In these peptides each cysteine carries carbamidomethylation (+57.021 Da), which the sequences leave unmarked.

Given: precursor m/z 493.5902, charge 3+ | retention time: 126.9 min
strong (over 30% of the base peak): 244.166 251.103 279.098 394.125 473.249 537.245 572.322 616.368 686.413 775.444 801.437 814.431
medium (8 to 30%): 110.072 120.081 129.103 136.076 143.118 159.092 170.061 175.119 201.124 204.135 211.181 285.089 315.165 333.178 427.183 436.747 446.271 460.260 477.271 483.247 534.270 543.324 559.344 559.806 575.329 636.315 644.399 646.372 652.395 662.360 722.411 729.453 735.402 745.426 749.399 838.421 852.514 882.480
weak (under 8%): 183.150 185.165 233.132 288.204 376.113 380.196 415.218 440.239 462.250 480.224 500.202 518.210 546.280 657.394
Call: SDLSDVILVGGM[Oxidation]TR
Probability: 0.90
Mods: oxidation on M12
Bonds covered: 6 of 13
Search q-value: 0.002
From protein: Heat shock protein (BN1205_000570, B6KHU4)
Position in protein: 432-445
Organism: Toxoplasma gondii
Peak annotations:
- y5-CH4SO, 473.249
- y5, 537.245
- y6, 636.315
- y1, 175.119
- y7, 749.399
- y4, 480.224
- b5, 518.210
- b5-H2O, 500.202

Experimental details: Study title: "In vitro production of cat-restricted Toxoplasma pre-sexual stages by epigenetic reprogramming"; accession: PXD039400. The study covers Homo sapiens and Toxoplasma gondii RH. Conditions of this sample: strain: RH AP2XII-1 mAID / AP2XI-2 mAID; material: infected human foreskin fibroblast cells; genotype: AP2XII-1 and AP2XI-2 conditional double knockdown (auxin-inducible degron); treatment: indole-3-acetic acid (AP2 depletion); time: 48 h; medium: DMEM with 10% fetal bovine serum. Peptides were produced with trypsin as the protease. Measurements were performed with Q Exactive HF as the instrument.